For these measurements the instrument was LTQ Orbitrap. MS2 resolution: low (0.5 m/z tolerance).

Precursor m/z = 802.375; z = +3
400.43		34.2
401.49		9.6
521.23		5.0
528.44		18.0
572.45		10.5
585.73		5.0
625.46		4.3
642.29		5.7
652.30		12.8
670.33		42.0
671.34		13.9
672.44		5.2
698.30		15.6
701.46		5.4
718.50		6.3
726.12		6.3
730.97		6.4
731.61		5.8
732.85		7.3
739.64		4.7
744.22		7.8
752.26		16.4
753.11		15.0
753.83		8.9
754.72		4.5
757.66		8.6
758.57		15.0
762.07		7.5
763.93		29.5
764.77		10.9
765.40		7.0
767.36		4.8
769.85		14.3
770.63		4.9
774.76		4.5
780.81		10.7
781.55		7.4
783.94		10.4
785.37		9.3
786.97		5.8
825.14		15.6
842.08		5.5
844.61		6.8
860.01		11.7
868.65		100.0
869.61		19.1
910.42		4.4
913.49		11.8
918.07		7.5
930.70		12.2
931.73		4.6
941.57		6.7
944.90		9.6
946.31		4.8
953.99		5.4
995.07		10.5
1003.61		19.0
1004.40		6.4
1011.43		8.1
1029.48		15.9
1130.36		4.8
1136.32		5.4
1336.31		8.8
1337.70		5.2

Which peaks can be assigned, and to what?
y3 +PQR: 400.43
y4 +Q: 528.44
y6 +QE: 785.37
y7 +Q: 913.49
y12(2+): 781.55
y13(2+) +S: 825.14
y14(2+) +S: 868.65
y15(2+) +V: 918.07
b7: 670.33
b8 +S: 757.66
b9 +S: 844.61
b10 +S[Phospho]: 1011.43
b7-18: 652.30
b15-98(2+): 762.07
b17-18(2+): 930.70
y11(2+) or b14-98(2+): 698.30
precursor-98(3+): 769.85
y3+i: 401.49
b7+i: 671.34

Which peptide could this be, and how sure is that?
LLSGEAVSSS[Phospho]PQQQQQEQPQR
Estimated probability: 0.90
Alternatives: LLSGEAVSS[Phospho]SPQQQQQEQPQR (0.10)
Localization is not certain.

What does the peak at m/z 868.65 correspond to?
The ion y14(2+) accounts for m/z 868.65: the last 14 residues (SSSPQQQQQEQPQR), charge 2+.

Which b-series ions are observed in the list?
b7, b8, b9 and b10.

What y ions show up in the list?
y3, y4, y6, y7, y12, y13, y14 and y15.

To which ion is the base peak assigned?
Ion: y14(2+). m/z: 868.65. Corresponds to the last 14 residues (SSSPQQQQQEQPQR), charge 2+.